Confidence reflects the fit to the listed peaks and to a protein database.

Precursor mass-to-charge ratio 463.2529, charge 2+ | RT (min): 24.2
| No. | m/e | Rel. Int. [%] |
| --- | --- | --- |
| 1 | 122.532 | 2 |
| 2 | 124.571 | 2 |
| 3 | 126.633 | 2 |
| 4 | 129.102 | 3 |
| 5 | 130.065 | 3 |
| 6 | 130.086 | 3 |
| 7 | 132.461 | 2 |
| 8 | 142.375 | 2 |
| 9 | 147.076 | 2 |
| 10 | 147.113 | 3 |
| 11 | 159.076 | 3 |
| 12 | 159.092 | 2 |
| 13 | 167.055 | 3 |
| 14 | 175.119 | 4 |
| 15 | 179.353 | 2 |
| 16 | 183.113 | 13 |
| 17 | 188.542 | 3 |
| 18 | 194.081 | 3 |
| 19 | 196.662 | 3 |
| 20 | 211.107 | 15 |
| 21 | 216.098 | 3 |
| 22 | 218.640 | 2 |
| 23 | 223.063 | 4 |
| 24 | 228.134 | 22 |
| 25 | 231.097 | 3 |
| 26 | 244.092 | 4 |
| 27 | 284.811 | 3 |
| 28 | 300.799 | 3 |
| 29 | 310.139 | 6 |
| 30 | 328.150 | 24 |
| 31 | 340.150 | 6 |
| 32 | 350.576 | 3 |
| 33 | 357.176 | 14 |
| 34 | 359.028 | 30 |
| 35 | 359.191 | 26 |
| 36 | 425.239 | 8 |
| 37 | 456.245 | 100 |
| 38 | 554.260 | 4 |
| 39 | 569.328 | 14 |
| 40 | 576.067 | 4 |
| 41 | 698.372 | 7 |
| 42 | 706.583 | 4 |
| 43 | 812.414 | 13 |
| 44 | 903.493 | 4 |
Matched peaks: y1 +K (147.113); y3 +PD (359.191); y4 +P (456.245); y5 +L (569.328); y6 +E (698.372); y7 +N (812.414); b2 +LN (228.134); b3 +E (357.176); y1-H2O (129.102); y1-NH3 (130.086); b2-NH3 (211.107); b3-NH3 (340.150); internal NE-CO (216.098); internal NE (244.092); internal PPD (310.139)
Putative peptide: LNELPPDK, 99%
Modified residues: none | Calculated mass: 924.4916 Da | Bonds covered: 6 of 7 | Observed mass: 924.491 Da | Order not shown by the fragments: P6-D7

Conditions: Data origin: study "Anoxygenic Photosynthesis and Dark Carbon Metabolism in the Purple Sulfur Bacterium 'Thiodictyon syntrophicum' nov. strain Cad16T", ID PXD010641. Sample origin: Candidatus Thiodictyon syntrophicum str. Cad16. The sample: strain: Cad16T; genome: GCA_002813775.1; material: cells from in situ dialysis bag culture; medium: autotrophic Pfennig's medium II; setting: Lake Cadagno chemocline, in situ. The digest was prepared with trypsin. Acquired on Q Exactive with HCD.